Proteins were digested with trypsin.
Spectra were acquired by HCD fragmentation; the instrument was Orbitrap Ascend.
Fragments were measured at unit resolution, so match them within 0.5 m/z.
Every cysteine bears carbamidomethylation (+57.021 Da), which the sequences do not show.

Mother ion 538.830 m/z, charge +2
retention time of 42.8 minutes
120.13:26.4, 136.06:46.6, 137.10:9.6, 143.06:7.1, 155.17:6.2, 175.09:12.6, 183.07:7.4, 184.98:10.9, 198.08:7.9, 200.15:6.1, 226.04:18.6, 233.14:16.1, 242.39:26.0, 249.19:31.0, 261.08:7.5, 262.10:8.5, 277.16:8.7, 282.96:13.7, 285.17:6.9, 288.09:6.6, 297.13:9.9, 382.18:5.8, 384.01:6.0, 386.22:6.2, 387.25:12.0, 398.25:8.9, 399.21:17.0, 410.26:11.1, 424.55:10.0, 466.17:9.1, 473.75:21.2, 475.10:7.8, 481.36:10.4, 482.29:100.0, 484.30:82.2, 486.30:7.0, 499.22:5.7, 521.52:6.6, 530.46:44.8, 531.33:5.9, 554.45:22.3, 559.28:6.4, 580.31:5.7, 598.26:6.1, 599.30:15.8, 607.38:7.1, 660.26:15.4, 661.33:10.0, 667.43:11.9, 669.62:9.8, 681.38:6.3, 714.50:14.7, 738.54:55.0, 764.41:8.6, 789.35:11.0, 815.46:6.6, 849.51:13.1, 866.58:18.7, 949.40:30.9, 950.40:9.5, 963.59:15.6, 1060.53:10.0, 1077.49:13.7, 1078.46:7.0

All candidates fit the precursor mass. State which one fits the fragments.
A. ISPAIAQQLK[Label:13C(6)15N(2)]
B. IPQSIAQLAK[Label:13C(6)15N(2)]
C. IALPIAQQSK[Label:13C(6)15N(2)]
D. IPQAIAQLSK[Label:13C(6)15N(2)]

The answer is D. Totals of matched b and y ions: 4 for A, 6 for B, 6 for C and 9 for D.

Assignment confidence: 0.99
Fragment annotation:
| m/z | ion |
|---|---|
| 155.17 | y1 |
| 183.07 | a2 |
| 382.18 | a4 |
| 410.26 | b4 |
| 482.29 | y9²⁺ |
| 554.45 | y5 |
| 667.43 | y6 |
| 738.54 | y7 |
| 849.51 | y8-NH3 |
| 866.58 | y8 |
| 963.59 | y9 |